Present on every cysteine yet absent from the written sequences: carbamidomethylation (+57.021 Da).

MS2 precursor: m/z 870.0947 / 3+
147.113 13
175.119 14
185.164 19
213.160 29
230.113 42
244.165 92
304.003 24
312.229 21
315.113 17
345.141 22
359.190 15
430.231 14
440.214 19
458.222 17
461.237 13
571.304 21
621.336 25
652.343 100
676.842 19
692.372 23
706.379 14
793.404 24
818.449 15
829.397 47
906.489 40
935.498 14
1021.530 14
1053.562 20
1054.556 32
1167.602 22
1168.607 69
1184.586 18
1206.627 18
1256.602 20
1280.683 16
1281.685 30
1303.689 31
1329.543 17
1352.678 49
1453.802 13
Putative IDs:
#1 GHGIYLGMPGCLPAYDTLAGEFIR | 90%
Modifications: only the fixed ones
Theoretical neutral mass: 2607.2614 Da
Error: +0.3 ppm
Share of listed intensity explained: 26%
Bonds covered: 8 of 23
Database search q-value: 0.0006
Source protein: Endoplasmic reticulum resident protein 29 (ERP29, P81623)
Measured neutral mass: 2607.262 Da
Stretches of unproven order: G1-M8, P9-L12, P13-A14, T17-L18, G20-I23
Explained peaks:
147.113 13 unknown
175.119 14 y1
185.164 19 unknown
213.160 29 unknown
230.113 42 unknown
244.165 92 unknown
304.003 24 unknown
312.229 21 unknown
315.113 17 int PGC
345.141 22 unknown
359.190 15 unknown
430.231 14 unknown
440.214 19 unknown
458.222 17 unknown
461.237 13 unknown
571.304 21 unknown
621.336 25 y5
652.343 100 unknown
676.842 19 y12²⁺
692.372 23 y6
706.379 14 unknown
793.404 24 unknown
818.449 15 unknown
829.397 47 b8
906.489 40 y8
935.498 14 unknown
1021.530 14 y9
1053.562 20 unknown
1054.556 32 unknown
1167.602 22 unknown
1168.607 69 unknown
1184.586 18 y10
1206.627 18 unknown
1256.602 20 b12
1280.683 16 unknown
1281.685 30 unknown
1303.689 31 unknown
1329.543 17 unknown
1352.678 49 y12
1453.802 13 unknown
Another precursor seems to contribute: AGTDLLNFLSSFIDPK (2+, m/z 869.46): 147.113 [y1] | 230.113 [b3] | 244.165 [y2] | 345.141 [b4] | 359.190 [y3] | 458.222 [b5] | 571.304 [b6] | 706.379 [y6] | 793.404 [y7] | 1053.562 [y9] | 1167.602 [y10] | 1280.683 [y11]

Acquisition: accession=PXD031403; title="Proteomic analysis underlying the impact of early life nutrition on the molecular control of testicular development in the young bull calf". In terms of species, the sample is from Bos taurus. Experimental condition: material: testes parenchyma. Protease used: trypsin. Setup: Q Exactive, HCD.